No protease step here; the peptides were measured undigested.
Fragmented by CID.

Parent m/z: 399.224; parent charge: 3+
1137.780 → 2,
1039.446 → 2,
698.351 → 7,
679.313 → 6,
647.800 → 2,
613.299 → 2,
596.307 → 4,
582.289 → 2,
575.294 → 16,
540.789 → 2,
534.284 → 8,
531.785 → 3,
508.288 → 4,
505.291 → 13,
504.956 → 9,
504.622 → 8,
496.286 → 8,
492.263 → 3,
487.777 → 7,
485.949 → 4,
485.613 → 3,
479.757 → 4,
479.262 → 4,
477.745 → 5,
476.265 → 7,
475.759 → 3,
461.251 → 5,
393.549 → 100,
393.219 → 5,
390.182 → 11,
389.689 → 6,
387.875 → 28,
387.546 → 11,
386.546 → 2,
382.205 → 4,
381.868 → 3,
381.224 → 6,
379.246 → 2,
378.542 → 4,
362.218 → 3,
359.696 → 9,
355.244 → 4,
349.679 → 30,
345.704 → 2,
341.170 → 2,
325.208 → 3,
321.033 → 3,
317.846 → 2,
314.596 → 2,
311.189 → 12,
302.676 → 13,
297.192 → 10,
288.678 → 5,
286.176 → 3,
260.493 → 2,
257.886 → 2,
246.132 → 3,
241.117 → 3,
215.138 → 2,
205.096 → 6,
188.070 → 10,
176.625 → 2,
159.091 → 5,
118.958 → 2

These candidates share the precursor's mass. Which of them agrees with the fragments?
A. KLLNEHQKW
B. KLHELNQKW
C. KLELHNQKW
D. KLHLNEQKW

Option: B; peptide: KLHELNQKW. Count of matched b and y ions: 5 for A, 9 for B, 7 for C and 6 for D.

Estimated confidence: almost certain
What each peak is: 205.096 [y1 +W]; 461.251 [y3 +QK]; 575.294 [y4 +N]; 477.745 [y7(2+) +HEL]; 534.284 [y8(2+) +L]; 379.246 [b3 +KLH]; 508.288 [b4 +E]; 311.189 [b5(2+) +L]; 496.286 [b8(2+) +NQK]; 362.218 [b3-17]; 246.132 [b4-17(2+)]; 302.676 [b5-17(2+)]; 359.696 [b6-17(2+)]; 487.777 [b8-17(2+)]; 393.219 [p-18(3+)]; 393.549 [p-17(3+)]; 159.091 [W immonium]